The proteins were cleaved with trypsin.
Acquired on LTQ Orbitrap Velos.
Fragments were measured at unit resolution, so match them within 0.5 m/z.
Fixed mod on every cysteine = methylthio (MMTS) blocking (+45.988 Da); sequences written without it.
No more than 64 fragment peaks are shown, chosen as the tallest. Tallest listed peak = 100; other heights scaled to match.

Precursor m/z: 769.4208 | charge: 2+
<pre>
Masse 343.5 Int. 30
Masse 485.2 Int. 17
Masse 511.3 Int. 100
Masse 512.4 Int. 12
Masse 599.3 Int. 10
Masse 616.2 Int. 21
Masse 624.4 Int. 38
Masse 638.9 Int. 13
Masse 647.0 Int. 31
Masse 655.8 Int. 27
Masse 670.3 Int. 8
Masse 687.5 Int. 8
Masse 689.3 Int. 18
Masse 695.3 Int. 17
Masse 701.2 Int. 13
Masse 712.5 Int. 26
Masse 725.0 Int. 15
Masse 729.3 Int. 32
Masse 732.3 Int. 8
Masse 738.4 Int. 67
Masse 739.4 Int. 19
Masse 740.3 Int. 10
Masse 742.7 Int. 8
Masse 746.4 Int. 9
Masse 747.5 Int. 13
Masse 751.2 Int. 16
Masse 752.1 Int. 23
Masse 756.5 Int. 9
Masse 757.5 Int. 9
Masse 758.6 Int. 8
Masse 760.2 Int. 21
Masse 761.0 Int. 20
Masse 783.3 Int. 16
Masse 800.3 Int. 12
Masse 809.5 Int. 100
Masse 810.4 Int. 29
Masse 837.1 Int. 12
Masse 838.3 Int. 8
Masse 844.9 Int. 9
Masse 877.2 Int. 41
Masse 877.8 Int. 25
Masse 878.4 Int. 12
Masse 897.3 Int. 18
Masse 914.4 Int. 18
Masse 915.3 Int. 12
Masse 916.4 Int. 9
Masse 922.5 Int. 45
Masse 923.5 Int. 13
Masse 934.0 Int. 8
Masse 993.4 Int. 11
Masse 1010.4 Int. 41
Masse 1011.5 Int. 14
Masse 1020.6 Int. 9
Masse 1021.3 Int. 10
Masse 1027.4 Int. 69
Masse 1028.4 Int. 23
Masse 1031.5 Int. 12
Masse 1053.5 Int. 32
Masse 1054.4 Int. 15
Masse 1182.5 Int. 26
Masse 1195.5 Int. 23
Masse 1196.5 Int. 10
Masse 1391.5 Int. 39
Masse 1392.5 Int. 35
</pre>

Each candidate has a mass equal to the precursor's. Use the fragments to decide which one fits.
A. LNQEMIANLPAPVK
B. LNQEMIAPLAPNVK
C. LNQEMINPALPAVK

A, LNQEMIANLPAPVK.

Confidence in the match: 0.99
Ion assignments: 485.2 [b4], 511.3 [y5], 512.4 [y5 isotope], 599.3 [b5-NH3], 616.2 [b5], 624.4 [y6], 655.8 [y12++], 701.2 [a6], 729.3 [b6], 738.4 [y7], 739.4 [y7 isotope], 760.2 [precursor-H2O++], 783.3 [b7-NH3], 800.3 [b7], 809.5 [y8], 810.4 [y8 isotope], 897.3 [b8-NH3], 914.4 [b8], 915.3 [b8 isotope], 922.5 [y9], 923.5 [y9 isotope], 1010.4 [b9-NH3], 1011.5 [b9-NH3 isotope], 1027.4 [b9], 1028.4 [b9 isotope], 1053.5 [y10], 1054.4 [y10 isotope], 1182.5 [y11], 1195.5 [b11], 1196.5 [b11 isotope], 1391.5 [b13], 1392.5 [b13 isotope]